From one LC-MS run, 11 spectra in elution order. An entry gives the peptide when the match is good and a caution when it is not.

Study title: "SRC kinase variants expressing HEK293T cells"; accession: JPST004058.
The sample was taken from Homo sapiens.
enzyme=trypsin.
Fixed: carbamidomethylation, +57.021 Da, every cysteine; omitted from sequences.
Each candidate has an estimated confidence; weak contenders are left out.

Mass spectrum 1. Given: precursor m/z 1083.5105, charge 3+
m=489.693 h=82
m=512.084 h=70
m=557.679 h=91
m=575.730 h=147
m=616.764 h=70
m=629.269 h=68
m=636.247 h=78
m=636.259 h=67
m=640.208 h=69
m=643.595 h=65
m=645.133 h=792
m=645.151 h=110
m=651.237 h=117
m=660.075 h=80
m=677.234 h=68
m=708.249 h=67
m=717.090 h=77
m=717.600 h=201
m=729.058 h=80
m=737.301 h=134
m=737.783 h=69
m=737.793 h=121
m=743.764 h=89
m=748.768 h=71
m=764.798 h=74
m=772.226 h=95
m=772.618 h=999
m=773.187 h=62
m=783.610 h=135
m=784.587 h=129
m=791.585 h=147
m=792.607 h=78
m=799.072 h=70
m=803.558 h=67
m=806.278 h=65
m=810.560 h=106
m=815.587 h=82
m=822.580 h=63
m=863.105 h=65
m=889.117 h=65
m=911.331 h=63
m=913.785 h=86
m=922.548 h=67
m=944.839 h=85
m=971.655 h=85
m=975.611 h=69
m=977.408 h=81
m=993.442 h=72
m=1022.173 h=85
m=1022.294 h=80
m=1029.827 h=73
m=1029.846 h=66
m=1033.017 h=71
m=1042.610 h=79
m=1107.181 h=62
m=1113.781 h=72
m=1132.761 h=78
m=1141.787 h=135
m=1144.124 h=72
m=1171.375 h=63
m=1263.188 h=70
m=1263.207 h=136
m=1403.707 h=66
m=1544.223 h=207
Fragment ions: none made
Peptide call: no reliable match

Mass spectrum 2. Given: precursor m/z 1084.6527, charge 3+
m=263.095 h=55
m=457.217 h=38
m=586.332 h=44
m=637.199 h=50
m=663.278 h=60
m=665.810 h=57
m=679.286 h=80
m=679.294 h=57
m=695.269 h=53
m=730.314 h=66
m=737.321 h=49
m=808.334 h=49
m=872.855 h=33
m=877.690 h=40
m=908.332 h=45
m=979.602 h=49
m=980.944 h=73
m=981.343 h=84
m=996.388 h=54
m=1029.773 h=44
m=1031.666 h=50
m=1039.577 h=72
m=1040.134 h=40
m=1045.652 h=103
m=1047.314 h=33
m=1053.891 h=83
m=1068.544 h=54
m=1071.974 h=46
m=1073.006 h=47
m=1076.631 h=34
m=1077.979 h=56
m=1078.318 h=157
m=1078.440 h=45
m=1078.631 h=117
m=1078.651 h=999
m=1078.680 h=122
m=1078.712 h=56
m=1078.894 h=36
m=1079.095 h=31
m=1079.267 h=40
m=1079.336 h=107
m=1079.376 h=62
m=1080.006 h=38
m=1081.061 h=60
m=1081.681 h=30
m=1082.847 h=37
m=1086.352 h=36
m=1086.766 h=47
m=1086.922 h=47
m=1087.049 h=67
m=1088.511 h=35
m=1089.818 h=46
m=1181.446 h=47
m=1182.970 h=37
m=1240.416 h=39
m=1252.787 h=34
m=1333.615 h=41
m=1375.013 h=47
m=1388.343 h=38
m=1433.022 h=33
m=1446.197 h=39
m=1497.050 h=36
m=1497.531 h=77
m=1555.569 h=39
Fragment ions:
| m/z | ion |
|---|---|
| 1039.58 | y8 |
| 1078.63 | b9 |
| 1078.65 | parent-H2O^3 |
Peptide call: TIFIIFMLVVGLISLVLNLLELVHLLCR (low, 40%)

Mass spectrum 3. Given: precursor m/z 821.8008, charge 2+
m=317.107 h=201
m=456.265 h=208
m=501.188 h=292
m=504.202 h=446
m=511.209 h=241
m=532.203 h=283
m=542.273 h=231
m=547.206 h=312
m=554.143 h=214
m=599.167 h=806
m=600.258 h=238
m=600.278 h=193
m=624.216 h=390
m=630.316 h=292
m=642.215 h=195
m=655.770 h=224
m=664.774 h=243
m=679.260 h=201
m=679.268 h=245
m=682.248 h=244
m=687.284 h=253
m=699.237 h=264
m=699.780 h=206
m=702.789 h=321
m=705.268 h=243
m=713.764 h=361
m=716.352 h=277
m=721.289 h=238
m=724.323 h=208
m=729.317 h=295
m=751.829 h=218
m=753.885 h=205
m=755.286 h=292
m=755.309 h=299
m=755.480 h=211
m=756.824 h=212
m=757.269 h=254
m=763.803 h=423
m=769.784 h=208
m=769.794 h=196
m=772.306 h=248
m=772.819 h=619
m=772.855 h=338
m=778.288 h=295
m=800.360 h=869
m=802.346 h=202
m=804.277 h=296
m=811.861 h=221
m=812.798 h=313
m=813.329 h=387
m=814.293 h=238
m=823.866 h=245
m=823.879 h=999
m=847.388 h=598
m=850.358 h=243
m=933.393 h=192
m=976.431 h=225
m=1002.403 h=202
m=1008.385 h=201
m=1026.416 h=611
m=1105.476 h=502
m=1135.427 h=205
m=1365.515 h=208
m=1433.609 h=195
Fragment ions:
| m/z | ion |
|---|---|
| 317.11 | y3-H3PO4 |
| 501.19 | y5-H3PO4 |
| 532.20 | b5-H2O |
| 547.21 | y9^2 |
| 599.17 | y5 |
| 600.26 | y6-H3PO4 |
| 664.77 | y12-H3PO4^2 |
| 679.26 | b6 |
| 713.76 | y12^2 |
| 757.27 | y13^2 |
| 772.82 | parent-H3PO4^2 |
| 812.80 | parent-H2O^2 |
| 1026.42 | b9-H2O |
Peptide call: ESEGFEEHVPSDNS(ph) (medium, 65%); else ESEGFEEHVPS(ph)DNS (very low, 5%)
The fragments leave the site open.

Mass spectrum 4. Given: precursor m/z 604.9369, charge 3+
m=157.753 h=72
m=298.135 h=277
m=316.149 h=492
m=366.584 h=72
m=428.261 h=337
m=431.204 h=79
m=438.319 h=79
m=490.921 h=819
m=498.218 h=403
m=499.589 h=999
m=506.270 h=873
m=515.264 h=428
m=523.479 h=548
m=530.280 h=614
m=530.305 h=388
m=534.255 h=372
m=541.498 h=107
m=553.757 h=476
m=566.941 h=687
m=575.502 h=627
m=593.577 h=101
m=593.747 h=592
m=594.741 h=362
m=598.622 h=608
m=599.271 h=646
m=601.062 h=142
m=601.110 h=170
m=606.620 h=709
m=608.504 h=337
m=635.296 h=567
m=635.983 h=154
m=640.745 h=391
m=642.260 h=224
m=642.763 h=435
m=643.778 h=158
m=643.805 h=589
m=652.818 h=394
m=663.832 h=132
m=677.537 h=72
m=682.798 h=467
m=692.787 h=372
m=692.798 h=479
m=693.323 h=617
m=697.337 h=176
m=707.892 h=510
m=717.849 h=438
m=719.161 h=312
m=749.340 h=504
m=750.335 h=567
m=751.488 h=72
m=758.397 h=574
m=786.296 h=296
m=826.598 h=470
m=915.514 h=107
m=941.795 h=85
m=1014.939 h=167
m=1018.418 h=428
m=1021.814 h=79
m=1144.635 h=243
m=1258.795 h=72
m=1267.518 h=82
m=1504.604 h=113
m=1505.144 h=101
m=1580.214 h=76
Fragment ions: none made
Peptide call: unidentified

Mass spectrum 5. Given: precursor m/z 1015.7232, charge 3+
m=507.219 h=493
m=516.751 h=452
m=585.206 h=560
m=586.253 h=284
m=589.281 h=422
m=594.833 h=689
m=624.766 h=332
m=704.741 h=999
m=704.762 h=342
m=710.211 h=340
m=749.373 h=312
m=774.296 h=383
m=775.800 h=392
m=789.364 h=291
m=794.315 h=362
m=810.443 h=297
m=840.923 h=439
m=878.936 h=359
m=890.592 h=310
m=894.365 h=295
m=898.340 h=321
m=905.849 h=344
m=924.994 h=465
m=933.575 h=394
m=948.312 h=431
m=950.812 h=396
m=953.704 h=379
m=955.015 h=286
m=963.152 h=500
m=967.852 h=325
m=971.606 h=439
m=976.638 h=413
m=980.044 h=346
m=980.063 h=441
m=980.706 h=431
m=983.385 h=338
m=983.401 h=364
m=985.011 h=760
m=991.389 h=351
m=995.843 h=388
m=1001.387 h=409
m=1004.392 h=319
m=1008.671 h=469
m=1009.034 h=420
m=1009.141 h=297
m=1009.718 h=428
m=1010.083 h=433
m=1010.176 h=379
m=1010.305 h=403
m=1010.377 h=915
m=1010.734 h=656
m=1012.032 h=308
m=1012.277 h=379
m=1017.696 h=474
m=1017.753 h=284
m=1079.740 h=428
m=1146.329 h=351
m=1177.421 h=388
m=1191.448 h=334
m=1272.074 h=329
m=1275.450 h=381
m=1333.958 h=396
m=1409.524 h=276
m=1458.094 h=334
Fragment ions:
| m/z | ion |
|---|---|
| 507.22 | b5 |
| 774.30 | y13^2 |
| 789.36 | b7-NH3 |
| 967.85 | y16-NH3^2 |
| 991.39 | y8 |
| 1009.72 | parent-H2O^3 |
Peptide call: QTGYGWICQECDSSS(ph)SKEDENEAER (very low, 20%); else QTGYGWICQECDSSSS(ph)KEDENEAER (very low, 15%); else QTGYGWICQECDSS(ph)SSKEDENEAER (very low, 10%); else QTGYGWICQECDS(ph)SSSKEDENEAER (very low, 10%)
The fragments leave the site open.

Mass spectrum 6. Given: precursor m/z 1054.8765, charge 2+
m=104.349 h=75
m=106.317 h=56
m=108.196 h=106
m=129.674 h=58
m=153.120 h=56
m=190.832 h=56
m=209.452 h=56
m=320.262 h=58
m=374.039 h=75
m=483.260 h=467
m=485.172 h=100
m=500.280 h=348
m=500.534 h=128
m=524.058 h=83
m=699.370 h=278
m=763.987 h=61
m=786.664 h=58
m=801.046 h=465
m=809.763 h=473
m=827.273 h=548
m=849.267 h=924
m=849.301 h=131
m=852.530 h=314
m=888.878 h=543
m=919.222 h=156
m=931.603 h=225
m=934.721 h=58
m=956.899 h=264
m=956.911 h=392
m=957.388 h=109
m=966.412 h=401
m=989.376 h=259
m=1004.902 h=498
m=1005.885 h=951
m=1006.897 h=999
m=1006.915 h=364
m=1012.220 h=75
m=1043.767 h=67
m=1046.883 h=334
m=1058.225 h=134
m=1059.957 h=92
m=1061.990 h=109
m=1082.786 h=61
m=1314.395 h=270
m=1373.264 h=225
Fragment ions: none made
Peptide call: no confident match

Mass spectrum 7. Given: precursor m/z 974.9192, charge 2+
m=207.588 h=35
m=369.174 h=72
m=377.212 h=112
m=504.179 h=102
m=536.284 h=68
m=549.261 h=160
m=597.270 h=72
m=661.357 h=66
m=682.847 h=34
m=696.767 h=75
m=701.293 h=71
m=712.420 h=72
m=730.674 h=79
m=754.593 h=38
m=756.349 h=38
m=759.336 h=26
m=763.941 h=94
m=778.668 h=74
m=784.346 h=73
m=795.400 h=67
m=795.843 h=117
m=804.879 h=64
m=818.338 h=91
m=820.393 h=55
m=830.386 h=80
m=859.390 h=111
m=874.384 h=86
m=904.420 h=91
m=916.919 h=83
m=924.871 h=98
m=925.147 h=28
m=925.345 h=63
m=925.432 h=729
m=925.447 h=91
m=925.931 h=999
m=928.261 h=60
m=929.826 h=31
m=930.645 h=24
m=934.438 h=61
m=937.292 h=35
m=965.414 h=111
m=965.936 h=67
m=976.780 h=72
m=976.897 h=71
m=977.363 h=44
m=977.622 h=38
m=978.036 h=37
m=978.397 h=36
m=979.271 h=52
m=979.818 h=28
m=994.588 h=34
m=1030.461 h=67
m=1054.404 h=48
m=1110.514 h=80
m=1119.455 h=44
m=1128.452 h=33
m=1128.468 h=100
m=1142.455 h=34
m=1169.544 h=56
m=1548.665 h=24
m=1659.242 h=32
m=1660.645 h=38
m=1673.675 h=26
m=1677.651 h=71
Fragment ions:
| m/z | ion |
|---|---|
| 536.28 | y4 |
| 784.35 | y14-H3PO4^2 |
| 830.39 | b8 |
| 925.93 | parent-H3PO4^2 |
| 1054.40 | b10 |
| 1119.46 | y9 |
| 1660.65 | b15-NH3 |
| 1677.65 | b15 |
Peptide call: LLGSENDTGS(ph)PDFYTPR (very low, 25%)

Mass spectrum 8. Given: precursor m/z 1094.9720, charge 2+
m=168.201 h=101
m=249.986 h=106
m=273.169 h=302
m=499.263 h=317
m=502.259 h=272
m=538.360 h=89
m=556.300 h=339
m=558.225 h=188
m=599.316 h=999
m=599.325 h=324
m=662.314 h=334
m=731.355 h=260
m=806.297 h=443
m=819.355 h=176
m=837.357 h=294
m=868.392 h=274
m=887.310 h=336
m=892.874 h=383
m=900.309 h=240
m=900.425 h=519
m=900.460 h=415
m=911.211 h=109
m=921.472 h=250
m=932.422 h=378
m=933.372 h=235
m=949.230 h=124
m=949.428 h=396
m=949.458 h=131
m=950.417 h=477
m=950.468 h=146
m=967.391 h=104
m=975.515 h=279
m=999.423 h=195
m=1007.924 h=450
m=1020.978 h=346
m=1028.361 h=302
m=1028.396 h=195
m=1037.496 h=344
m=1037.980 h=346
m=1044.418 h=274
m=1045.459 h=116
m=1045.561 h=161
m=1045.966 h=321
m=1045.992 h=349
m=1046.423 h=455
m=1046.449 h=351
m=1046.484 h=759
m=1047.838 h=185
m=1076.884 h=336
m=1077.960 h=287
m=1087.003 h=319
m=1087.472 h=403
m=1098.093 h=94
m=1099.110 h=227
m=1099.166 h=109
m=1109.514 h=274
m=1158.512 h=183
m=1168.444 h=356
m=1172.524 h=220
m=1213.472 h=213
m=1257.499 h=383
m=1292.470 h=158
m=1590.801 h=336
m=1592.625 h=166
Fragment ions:
| m/z | ion |
|---|---|
| 868.39 | y7 |
| 932.42 | b8 |
| 967.39 | y16-NH3^2 |
| 1007.92 | b17^2 |
| 1044.42 | y17^2 |
| 1046.45 | b9 |
| 1257.50 | y10 |
Peptide call: THTGERSYNCDNCGKSFR (low, 60%)

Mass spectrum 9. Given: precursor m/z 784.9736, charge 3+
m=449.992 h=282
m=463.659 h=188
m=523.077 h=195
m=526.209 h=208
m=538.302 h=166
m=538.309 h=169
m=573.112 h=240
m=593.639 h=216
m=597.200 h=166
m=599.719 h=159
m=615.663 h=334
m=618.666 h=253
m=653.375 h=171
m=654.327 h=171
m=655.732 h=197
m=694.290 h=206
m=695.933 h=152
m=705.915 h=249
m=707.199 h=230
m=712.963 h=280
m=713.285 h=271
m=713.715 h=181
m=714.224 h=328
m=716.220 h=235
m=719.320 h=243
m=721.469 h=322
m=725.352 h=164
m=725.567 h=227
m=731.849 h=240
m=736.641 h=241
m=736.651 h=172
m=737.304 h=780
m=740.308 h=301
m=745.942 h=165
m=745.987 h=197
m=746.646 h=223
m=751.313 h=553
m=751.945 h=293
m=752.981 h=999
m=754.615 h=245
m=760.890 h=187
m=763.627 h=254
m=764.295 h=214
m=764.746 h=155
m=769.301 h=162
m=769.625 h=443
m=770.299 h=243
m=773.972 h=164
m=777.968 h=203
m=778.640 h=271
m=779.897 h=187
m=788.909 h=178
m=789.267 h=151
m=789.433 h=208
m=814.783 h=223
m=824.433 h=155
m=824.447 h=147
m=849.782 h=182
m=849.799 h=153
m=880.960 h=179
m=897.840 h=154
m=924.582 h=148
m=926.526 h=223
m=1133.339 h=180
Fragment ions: none made
Peptide call: no confident match

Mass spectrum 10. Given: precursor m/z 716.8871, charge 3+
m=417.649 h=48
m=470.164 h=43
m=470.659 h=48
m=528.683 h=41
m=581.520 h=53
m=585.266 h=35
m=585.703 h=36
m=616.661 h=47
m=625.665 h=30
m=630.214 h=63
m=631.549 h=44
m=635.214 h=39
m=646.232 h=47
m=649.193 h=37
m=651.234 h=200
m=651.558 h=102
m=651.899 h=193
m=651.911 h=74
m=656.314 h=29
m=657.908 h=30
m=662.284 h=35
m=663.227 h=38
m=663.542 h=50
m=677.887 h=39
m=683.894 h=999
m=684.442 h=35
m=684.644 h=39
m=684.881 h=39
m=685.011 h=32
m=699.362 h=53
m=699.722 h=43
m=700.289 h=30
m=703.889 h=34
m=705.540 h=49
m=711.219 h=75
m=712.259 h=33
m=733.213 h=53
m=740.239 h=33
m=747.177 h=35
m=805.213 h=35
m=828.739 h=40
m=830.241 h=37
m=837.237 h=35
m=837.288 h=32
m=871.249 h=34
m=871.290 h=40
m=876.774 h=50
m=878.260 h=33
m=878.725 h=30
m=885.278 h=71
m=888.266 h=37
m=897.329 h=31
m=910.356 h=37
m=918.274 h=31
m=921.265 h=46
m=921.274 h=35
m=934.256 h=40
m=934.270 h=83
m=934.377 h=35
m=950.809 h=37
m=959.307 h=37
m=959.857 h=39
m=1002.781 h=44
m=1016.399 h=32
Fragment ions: none made
Peptide call: not identified

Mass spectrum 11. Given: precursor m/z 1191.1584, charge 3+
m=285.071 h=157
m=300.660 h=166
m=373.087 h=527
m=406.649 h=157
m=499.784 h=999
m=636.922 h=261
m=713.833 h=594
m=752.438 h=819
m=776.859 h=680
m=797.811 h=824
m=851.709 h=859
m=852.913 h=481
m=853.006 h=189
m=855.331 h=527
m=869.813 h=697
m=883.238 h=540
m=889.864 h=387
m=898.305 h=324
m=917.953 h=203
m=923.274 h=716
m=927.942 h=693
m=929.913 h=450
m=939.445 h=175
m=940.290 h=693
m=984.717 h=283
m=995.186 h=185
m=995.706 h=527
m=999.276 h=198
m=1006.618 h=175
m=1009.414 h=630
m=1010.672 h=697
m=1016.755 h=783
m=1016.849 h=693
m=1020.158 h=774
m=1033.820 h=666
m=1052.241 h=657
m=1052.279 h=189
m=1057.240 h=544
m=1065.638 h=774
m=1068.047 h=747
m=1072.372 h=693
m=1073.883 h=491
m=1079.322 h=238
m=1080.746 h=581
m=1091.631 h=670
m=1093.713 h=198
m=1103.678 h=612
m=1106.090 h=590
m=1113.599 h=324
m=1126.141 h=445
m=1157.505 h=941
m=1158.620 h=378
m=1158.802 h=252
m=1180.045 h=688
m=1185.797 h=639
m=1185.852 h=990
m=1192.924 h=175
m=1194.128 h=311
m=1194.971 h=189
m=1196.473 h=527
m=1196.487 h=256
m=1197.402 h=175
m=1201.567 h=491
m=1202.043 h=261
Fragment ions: none made
Peptide call: no reliable match